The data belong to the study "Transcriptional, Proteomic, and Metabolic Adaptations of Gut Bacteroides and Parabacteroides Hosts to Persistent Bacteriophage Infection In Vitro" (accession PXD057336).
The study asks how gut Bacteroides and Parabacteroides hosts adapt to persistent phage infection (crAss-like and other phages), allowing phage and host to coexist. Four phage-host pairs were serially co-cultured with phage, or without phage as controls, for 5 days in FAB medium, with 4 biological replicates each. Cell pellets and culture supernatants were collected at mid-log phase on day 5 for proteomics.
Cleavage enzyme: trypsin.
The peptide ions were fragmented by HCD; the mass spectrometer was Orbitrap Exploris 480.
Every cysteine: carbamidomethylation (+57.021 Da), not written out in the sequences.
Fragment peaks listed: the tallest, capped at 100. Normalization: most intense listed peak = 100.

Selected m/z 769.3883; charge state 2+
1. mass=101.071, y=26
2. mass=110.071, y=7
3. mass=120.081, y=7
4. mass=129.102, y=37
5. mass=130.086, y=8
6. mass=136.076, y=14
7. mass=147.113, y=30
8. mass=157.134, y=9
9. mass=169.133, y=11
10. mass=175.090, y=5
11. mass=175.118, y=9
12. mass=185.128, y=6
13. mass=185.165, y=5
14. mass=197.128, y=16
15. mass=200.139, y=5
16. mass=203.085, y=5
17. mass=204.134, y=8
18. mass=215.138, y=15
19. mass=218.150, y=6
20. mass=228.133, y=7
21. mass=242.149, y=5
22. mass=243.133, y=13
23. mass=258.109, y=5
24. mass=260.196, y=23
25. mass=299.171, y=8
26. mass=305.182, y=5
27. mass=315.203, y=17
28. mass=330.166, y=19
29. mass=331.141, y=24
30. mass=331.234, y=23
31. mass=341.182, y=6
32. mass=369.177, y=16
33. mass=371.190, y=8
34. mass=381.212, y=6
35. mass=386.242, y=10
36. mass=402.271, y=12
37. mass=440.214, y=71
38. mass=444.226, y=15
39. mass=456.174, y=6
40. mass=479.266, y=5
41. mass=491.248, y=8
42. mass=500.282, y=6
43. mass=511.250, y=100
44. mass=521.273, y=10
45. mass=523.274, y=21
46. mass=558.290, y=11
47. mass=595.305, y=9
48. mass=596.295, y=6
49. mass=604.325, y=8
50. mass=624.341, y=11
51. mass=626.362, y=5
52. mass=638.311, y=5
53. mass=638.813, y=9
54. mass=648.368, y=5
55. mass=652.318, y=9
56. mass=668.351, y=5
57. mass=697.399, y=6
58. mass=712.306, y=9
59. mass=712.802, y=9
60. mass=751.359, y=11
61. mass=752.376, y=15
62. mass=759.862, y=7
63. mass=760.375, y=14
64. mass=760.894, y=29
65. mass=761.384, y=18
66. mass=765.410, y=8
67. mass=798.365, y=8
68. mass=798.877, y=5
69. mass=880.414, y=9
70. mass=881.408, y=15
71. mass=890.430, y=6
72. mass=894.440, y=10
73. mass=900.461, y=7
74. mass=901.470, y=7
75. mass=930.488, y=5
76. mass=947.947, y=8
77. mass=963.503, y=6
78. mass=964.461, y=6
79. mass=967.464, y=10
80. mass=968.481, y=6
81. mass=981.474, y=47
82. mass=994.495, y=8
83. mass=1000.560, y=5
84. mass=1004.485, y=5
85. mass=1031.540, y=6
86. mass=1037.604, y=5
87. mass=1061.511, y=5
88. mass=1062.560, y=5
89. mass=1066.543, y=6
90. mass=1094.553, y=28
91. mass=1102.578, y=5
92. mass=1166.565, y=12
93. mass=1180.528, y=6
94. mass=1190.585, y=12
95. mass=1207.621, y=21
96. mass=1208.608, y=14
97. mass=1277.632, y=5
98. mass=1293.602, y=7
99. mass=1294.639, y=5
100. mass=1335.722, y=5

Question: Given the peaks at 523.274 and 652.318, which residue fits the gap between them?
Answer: Here the gap is 129.044, a match for glutamate (E) with its residue mass of 129.043.

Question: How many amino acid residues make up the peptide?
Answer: Peptide length = 13 residues.

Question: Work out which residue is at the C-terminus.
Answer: It is arginine (R).

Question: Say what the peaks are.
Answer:
y8 981.474
parent-NH3++ 760.894
y9 1094.553
Q immonium 101.071
b3 331.141
y10 1207.621
y4 523.274
internal ISE 330.166
b4 444.226
parent-H2O++ 760.375
y7 894.440
y5 652.318
y1 175.118
y10++ 604.325
y6 765.410
y8++ 491.248
H immonium 110.071
y8-NH3 964.461
y11 1335.722
a2 175.090
y11++ 668.351
b2 203.085

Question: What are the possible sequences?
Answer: AMQLISELEPHNR
Estimated confidence: probable, 95%
Alternative assignments: none close

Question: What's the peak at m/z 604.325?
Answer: The ion observed at m/z 604.325 is y10++. It represents the last 10 residues (LISELEPHNR), charge 2+.

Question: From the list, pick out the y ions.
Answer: y1, y4, y5, y6, y7, y8, y9, y10 and y11.

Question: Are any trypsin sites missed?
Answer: No.